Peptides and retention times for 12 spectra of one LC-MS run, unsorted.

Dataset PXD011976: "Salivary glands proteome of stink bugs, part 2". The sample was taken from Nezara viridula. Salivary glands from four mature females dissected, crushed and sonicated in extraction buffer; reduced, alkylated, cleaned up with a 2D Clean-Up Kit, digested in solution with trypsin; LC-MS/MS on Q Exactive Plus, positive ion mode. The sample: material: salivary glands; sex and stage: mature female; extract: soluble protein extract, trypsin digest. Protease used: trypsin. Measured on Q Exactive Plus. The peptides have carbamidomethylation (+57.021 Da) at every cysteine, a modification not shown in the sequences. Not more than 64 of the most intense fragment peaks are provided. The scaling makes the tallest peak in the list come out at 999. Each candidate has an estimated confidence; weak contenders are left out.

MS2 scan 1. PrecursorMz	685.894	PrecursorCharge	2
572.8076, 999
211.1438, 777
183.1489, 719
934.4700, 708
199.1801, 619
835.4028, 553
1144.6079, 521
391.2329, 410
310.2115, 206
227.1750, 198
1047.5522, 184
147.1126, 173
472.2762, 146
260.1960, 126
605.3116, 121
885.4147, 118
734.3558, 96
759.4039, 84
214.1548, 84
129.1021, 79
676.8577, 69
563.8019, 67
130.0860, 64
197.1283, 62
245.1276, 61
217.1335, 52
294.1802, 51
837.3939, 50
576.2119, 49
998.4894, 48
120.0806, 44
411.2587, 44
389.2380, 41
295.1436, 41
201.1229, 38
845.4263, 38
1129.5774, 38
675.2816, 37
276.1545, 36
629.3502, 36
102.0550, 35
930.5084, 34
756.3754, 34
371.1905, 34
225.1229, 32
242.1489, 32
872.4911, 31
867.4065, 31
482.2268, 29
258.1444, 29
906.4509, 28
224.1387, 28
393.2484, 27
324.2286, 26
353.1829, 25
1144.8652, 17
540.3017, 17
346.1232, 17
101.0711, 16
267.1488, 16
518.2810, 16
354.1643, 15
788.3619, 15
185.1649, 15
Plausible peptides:
#1 IIPLVTESEEIK: 0.99
Peaks accounted for: {"immonium E": 102.06, "y1-18": 129.10, "y1-17": 130.09, "y1": 147.11, "int. IP-28": 183.15, "a2": 199.18, "int. VT": 201.12, "int. IP": 211.14, "b2": 227.18, "y2": 260.20, "int. PLV": 310.21, "b3": 324.23, "int. ESE": 346.12, "y3": 389.24, "int. PLVT": 411.26, "y4": 518.28, "int. PLVTE": 540.30, "y10-18(2+)": 563.80, "y10(2+)": 572.81, "y5": 605.31, "y11(2+)": 629.35, "y6": 734.36, "y7": 835.40, "y8": 934.47, "y9": 1047.55, "y10": 1144.61}
RT: 37.3 min

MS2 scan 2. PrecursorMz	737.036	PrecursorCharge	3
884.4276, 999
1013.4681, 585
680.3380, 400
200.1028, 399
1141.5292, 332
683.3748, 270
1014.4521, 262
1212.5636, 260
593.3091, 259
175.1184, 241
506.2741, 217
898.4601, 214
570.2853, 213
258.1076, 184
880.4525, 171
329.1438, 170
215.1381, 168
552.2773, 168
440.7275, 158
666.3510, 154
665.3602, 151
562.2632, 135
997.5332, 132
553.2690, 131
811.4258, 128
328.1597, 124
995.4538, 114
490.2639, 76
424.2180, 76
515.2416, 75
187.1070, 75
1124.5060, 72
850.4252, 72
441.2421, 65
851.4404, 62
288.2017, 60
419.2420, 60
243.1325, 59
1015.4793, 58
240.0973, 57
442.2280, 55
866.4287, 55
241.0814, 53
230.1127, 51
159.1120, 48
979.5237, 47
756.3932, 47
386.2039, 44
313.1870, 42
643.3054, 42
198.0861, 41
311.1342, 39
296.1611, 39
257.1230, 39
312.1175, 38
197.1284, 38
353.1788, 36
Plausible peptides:
#1 ELAQQIQSVAQEFGSSSMIR: 0.99
Peaks accounted for: {"int. SV-28": 159.11, "y1": 175.12, "int. SV": 187.11, "int. AQ": 200.10, "a2": 215.14, "int. QE-28": 230.11, "int. QE-18": 240.10, "b2": 243.13, "int. QQ": 257.12, "int. QE": 258.11, "y2": 288.20, "b3-18": 296.16, "int. AQE-18": 311.13, "int. LAQ": 313.19, "int. AQQ": 328.16, "int. AQE": 329.14, "int. QSVA": 386.20, "y3": 419.24, "b4-18": 424.22, "int. LAQQ": 441.24, "b4": 442.23, "y4": 506.27, "b5-18": 552.28, "y10-18(2+)": 562.26, "b5": 570.29, "y5": 593.31, "b6-18": 665.36, "y6": 680.34, "b6": 683.37, "b7": 811.43, "b8-18": 880.45, "y8": 884.43, "b8": 898.46, "b9-18": 979.52, "y9-18": 995.45, "b9": 997.53, "y9": 1013.47, "y10-17": 1124.51, "y10": 1141.53, "y11": 1212.56}
RT: 52.9 min

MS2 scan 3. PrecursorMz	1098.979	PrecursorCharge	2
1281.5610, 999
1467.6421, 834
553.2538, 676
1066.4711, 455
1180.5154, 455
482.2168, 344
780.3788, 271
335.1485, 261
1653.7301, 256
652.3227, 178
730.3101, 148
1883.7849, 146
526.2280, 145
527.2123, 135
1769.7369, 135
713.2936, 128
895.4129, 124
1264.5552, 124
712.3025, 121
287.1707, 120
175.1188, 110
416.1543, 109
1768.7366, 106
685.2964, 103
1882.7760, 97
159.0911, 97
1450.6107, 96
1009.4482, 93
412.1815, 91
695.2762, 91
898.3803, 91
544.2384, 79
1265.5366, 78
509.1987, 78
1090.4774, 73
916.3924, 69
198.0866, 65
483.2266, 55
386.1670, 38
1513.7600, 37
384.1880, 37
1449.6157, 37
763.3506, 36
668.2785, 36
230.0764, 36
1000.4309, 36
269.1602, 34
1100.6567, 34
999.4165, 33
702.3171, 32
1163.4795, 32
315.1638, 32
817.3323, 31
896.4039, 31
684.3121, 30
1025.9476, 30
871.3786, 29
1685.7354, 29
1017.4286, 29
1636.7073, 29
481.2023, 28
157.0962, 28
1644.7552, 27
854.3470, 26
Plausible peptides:
#1 GTGVNDWWTNGNDQVAFCR: 0.99
Peaks accounted for: {"int. GV": 157.10, "immonium W": 159.09, "y1": 175.12, "b3-18": 198.09, "int. ND": 230.08, "a4": 287.17, "b4": 315.16, "y2": 335.15, "int. GVND": 386.17, "b5-17": 412.18, "int. NDW": 416.15, "y3": 482.22, "b6-18": 526.23, "b6-17": 527.21, "b6": 544.24, "y4": 553.25, "y5": 652.32, "a7": 702.32, "b7-18": 712.30, "b7-17": 713.29, "b7": 730.31, "y6-17": 763.35, "y6": 780.38, "y7": 895.41, "b8-18": 898.38, "b8": 916.39, "y8": 1009.45, "y9": 1066.47, "y10-17": 1163.48, "y10": 1180.52, "y11": 1281.56, "y12-18": 1449.62, "y12-17": 1450.61, "y12": 1467.64, "y13-17": 1636.71, "y13": 1653.73, "y14": 1768.74, "y14 13C": 1769.74, "y15": 1882.78, "y15 13C": 1883.78}
RT: 42.4 min

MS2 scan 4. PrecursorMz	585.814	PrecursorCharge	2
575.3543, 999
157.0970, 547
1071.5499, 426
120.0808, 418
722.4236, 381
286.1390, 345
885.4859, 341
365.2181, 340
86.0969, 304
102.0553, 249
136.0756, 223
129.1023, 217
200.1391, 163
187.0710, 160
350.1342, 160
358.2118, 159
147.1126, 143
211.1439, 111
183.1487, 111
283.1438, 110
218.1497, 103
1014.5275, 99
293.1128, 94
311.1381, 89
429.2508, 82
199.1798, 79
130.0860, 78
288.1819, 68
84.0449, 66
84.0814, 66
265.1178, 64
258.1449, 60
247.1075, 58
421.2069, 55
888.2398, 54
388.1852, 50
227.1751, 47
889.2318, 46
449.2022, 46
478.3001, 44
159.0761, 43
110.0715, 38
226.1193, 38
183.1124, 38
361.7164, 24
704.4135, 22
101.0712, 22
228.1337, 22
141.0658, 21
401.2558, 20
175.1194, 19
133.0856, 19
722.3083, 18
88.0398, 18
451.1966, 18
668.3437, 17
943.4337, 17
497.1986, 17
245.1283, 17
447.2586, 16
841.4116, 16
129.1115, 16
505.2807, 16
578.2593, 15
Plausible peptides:
#1 VGEYFPIFAK: 0.99
Peaks accounted for: {"immonium E-18": 84.04, "immonium K-17": 84.08, "immonium L/I": 86.10, "immonium E": 102.06, "immonium F": 120.08, "a2": 129.10, "y1-17": 130.09, "immonium Y": 136.08, "y1": 147.11, "b2": 157.10, "int. GE-28": 159.08, "int. PI-28": 183.15, "int. GE": 187.07, "y2-18": 200.14, "int. PI": 211.14, "y2": 218.15, "int. FP": 245.13, "a3": 258.14, "int. EY-28": 265.12, "int. YF-28": 283.14, "b3": 286.14, "y5(2+)": 288.18, "int. EY": 293.11, "int. YF": 311.14, "int. GEY": 350.13, "int. FPI": 358.21, "y6(2+)": 361.72, "y3": 365.22, "a4": 421.21, "int. PIFA": 429.25, "b4": 449.20, "y4": 478.30, "int. GEYF": 497.20, "int. FPIF": 505.28, "y5": 575.35, "b5-18": 578.26, "y6": 722.42, "y7": 885.49, "y8": 1014.53, "y9": 1071.55}
RT: 44.7 min

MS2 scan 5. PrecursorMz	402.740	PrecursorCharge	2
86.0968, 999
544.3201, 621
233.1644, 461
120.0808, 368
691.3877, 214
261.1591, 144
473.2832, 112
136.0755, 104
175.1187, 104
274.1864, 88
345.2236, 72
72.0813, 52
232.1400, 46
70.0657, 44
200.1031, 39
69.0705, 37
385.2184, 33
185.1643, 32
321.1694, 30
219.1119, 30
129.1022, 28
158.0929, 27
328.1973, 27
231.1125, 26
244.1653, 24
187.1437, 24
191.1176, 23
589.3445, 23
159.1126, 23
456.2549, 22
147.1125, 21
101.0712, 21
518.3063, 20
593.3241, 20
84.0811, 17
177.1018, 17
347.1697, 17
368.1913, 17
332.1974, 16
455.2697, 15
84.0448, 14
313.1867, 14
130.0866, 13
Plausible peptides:
#1 IFAQLGR: 0.99
Peaks accounted for: {"immonium Q-17": 84.04, "immonium L/I": 86.10, "immonium Q": 101.07, "immonium F": 120.08, "y1-17": 158.09, "y1": 175.12, "int. FA-28": 191.12, "int. AQ": 200.10, "int. FA": 219.11, "y2": 232.14, "a2": 233.16, "b2": 261.16, "int. AQL": 313.19, "y3-17": 328.20, "b3": 332.20, "y3": 345.22, "int. FAQ": 347.17, "y4-18": 455.27, "y4-17": 456.25, "y4": 473.28, "y5": 544.32, "y6": 691.39}
RT: 24.9 min

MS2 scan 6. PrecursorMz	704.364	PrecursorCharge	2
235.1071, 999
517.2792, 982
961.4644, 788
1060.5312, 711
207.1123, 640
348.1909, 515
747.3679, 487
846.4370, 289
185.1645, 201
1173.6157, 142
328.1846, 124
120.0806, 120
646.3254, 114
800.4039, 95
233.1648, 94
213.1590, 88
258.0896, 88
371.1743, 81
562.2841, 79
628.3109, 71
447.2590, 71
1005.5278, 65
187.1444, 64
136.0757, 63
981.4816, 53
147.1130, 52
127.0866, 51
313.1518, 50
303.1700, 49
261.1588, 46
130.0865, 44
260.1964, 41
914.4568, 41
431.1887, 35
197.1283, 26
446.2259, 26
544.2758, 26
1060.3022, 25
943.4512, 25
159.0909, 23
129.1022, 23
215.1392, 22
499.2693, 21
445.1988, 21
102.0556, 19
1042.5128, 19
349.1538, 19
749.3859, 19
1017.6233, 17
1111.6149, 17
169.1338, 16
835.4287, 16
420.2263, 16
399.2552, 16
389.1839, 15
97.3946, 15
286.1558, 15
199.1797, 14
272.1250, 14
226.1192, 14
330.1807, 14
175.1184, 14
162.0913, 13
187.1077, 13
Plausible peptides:
#1 SFIVDVTEPCLK: 0.99
Peaks accounted for: {"immonium E": 102.06, "immonium F": 120.08, "y1-18": 129.10, "y1-17": 130.09, "y1": 147.11, "int. IV-28": 185.16, "a2": 207.11, "int. IV": 213.16, "int. FI-28": 233.16, "b2": 235.11, "int. PC": 258.09, "y2": 260.20, "int. FI": 261.16, "int. IVD": 328.18, "b3-18": 330.18, "b3": 348.19, "int. PCL": 371.17, "y3": 420.23, "b4": 447.26, "y4-18": 499.27, "y4": 517.28, "b5-18": 544.28, "b5": 562.28, "y5-18": 628.31, "y5": 646.33, "y6": 747.37, "y7": 846.44, "y8-18": 943.45, "y8": 961.46, "y9-18": 1042.51, "y9": 1060.53, "y10": 1173.62}
RT: 40.8 min

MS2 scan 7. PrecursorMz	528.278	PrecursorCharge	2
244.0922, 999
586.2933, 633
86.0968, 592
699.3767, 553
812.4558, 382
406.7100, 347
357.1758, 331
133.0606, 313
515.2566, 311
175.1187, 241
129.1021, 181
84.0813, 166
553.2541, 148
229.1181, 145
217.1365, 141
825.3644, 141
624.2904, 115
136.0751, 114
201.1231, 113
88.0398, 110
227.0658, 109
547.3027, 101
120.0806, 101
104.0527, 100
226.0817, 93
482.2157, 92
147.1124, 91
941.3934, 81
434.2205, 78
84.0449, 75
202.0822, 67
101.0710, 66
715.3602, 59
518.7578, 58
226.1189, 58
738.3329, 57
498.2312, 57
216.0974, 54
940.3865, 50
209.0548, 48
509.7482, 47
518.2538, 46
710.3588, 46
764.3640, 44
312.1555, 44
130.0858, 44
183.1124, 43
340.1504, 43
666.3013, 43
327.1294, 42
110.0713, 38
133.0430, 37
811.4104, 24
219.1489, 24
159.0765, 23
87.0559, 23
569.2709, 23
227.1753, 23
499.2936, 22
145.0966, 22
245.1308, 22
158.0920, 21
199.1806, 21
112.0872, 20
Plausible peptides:
#1 DQLIAPQDR: 0.99
Peaks accounted for: {"immonium Q-17": 84.04, "immonium L/I": 86.10, "a1": 88.04, "immonium Q": 101.07, "immonium R-17": 112.09, "y1-17": 158.09, "y1": 175.12, "int. LI-28": 199.18, "a2": 216.10, "b2-18": 226.08, "int. PQ": 226.12, "b2-17": 227.07, "int. LI": 227.18, "b2": 244.09, "b3-17": 340.15, "b3": 357.18, "y4-17": 498.23, "y4": 515.26, "y5-17": 569.27, "y5": 586.29, "y6": 699.38, "y7": 812.46}
Apparently also in the isolation window: QNTYIMQR, 2+, precursor 527.26. Ions: y3 434.22, y4 547.30, y5 710.36, y6 811.41
RT: 18.8 min

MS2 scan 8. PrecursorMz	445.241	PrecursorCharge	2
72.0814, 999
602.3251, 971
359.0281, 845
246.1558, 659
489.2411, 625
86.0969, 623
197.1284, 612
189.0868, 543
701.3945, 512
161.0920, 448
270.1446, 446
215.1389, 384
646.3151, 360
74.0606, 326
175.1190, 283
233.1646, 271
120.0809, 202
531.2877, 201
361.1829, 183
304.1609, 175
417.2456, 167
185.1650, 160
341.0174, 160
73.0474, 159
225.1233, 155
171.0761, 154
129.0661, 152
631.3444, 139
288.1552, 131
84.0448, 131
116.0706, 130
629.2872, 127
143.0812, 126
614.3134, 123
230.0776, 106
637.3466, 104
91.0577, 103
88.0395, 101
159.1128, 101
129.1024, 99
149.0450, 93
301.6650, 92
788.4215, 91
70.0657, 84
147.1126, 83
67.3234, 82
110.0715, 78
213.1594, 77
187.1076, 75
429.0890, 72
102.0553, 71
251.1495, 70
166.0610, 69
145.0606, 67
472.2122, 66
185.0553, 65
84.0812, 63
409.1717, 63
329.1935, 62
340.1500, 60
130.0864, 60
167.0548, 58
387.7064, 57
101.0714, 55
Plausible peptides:
#1 TSVLQDAR: 0.99
Peaks accounted for: {"immonium V": 72.08, "a1": 74.06, "immonium Q-17": 84.04, "immonium L/I": 86.10, "immonium D": 88.04, "immonium Q": 101.07, "int. SV-28": 159.11, "a2": 161.09, "b2-18": 171.08, "y1": 175.12, "int. VL-28": 185.17, "int. SV": 187.11, "b2": 189.09, "int. VL": 213.16, "y2": 246.16, "b3-18": 270.14, "b3": 288.16, "y5(2+)": 301.67, "y3": 361.18, "y4-17": 472.21, "y4": 489.24, "y5": 602.33, "y6": 701.39, "y7": 788.42}
RT: 16.4 min

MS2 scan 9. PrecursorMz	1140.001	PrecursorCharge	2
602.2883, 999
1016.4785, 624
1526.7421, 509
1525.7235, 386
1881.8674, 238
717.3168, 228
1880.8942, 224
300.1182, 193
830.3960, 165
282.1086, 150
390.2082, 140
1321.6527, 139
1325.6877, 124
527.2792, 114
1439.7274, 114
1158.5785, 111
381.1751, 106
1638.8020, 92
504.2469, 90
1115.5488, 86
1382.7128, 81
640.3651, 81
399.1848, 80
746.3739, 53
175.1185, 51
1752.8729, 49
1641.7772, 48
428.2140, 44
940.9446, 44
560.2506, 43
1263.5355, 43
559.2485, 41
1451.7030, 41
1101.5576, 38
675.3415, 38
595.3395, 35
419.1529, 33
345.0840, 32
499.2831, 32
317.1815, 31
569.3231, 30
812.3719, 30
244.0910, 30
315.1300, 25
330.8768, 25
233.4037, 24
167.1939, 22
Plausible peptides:
#1 DSCFQDSGGPLVWLDPDTNR: 0.99
Peaks accounted for: {"y1": 175.12, "int. QD": 244.09, "b3-18": 345.08, "y3": 390.21, "y5": 602.29, "y6": 717.32, "y7": 830.40, "y8": 1016.48, "y9": 1115.55, "b12": 1263.54, "y11": 1325.69, "y12": 1382.71, "y13": 1439.73, "y14": 1526.74, "y15": 1641.78}
RT: 52.8 min

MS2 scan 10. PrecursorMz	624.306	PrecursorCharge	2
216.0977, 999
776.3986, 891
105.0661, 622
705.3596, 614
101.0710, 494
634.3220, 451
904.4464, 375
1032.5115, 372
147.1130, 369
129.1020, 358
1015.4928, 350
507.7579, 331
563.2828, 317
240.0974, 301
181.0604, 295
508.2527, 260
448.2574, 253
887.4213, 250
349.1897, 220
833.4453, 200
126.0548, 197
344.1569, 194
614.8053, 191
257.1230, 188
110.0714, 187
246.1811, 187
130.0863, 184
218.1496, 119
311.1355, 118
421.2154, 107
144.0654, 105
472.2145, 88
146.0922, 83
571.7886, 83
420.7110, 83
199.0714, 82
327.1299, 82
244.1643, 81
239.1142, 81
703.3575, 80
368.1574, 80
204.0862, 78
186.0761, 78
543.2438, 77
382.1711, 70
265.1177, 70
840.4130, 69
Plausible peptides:
#1 SQQQAAADVMAK: 0.99
Peaks accounted for: {"immonium Q": 101.07, "y1-18": 129.10, "y1-17": 130.09, "y1": 147.11, "b2-17": 199.07, "b2": 216.10, "y2": 218.15, "int. QQ": 257.12, "b3-17": 327.13, "b3": 344.16, "y3": 349.19, "y4": 448.26, "b4": 472.21, "y10-18(2+)": 507.76, "y5": 563.28, "y11-18(2+)": 571.79, "y6": 634.32, "y7": 705.36, "y8": 776.40, "y9-17": 887.42, "y9": 904.45, "y10-17": 1015.49, "y10": 1032.51}
RT: 16.2 min

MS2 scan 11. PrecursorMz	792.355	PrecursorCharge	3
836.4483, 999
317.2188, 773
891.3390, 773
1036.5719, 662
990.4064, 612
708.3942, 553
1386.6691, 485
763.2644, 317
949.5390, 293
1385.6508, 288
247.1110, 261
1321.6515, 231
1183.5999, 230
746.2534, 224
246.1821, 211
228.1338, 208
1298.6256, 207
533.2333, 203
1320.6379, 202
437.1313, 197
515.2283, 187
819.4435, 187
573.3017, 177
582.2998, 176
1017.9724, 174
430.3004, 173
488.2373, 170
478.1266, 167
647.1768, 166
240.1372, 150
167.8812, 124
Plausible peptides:
#1 WSCDDVQVSDM[Oxidation]SLQDYIAVK: 0.99
Peaks accounted for: {"int. VQ": 228.13, "y2": 246.18, "y3": 317.22, "y4": 430.30, "int. SDM[Oxidation]S": 437.13, "int. SCDD": 478.13, "y6": 708.39, "b6": 763.26, "y7": 836.45, "b7": 891.34, "y8": 949.54, "b8": 990.41, "y9": 1036.57, "y10": 1183.60, "y11": 1298.63, "y12": 1385.65}
RT: 43.7 min

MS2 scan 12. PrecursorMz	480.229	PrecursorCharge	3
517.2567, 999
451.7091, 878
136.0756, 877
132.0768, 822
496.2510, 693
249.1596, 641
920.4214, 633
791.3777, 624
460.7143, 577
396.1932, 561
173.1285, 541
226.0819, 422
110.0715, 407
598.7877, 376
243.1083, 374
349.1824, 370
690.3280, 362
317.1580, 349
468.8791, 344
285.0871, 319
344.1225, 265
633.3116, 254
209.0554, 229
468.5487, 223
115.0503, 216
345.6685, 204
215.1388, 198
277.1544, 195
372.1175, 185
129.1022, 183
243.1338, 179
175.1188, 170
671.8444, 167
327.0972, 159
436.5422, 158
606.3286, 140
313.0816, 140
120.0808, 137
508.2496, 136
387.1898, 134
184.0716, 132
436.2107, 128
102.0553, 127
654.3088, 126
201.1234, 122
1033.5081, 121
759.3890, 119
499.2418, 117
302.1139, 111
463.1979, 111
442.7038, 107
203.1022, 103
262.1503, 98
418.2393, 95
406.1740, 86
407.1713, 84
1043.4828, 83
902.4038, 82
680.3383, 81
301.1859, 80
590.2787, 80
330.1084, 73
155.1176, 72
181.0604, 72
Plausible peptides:
#1 NQYLETGHFSSR: 0.99
Peaks accounted for: {"immonium E": 102.06, "immonium H": 110.07, "immonium F": 120.08, "immonium Y": 136.08, "y1": 175.12, "int. LE-28": 215.14, "b2-17": 226.08, "b2": 243.11, "int. LE": 243.13, "int. YL-28": 249.16, "y2": 262.15, "int. YL": 277.15, "y5(2+)": 317.16, "y6(2+)": 345.67, "y3": 349.18, "y7-18(2+)": 387.19, "y7(2+)": 396.19, "b3": 406.17, "y8-18(2+)": 451.71, "y8(2+)": 460.71, "y4": 496.25, "y9-18(2+)": 508.25, "y9(2+)": 517.26, "y10-17(2+)": 590.28, "y10(2+)": 598.79, "y5": 633.31, "y11-17(2+)": 654.31, "y6": 690.33, "y7": 791.38, "y8-18": 902.40, "y8": 920.42, "y9": 1033.51}
RT: 20.5 min